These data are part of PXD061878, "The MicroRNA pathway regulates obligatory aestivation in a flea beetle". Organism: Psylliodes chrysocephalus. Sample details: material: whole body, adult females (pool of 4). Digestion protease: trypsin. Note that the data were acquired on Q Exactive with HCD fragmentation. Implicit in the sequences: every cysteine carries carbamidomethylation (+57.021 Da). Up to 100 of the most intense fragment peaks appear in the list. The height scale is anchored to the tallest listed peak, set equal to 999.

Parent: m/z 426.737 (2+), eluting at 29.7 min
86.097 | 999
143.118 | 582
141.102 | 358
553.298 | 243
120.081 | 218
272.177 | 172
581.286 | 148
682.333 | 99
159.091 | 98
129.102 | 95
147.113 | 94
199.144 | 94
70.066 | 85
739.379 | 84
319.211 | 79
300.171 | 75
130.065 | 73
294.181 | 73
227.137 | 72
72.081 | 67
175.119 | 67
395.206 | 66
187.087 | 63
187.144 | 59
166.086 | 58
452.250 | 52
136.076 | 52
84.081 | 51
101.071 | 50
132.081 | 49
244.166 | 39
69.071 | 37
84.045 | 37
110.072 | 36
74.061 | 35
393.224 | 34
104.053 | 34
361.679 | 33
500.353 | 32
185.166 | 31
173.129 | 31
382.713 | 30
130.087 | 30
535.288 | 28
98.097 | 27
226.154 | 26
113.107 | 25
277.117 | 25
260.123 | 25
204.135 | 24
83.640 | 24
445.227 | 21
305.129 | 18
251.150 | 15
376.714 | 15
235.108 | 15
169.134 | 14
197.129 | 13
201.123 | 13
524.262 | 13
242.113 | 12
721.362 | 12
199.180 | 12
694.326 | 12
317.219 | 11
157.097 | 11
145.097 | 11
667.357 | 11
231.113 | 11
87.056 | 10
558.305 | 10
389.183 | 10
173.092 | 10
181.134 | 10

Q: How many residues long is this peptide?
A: Length: 7 residues.

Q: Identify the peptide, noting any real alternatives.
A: IWTGTFK (probable, 90%)

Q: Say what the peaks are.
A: 74.061: imm(T); 84.081: imm(K-NH3); 86.097: imm(L/I); 120.081: imm(F); 129.102: y1-H2O; 130.087: y1-NH3; 147.113: y1; 159.091: imm(W); 242.113: internal-TGT-H2O; 260.123: internal-TGT; 272.177: a2; 294.181: y2; 300.171: b2; 361.679: y6-NH3++; 452.250: y4; 535.288: y5-H2O; 553.298: y5; 721.362: y6-H2O; 739.379: y6

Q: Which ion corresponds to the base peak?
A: It is imm(L/I) at m/z 86.097: the immonium ion of leucine or isoleucine.

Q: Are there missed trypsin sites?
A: None present.

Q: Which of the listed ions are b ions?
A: b2.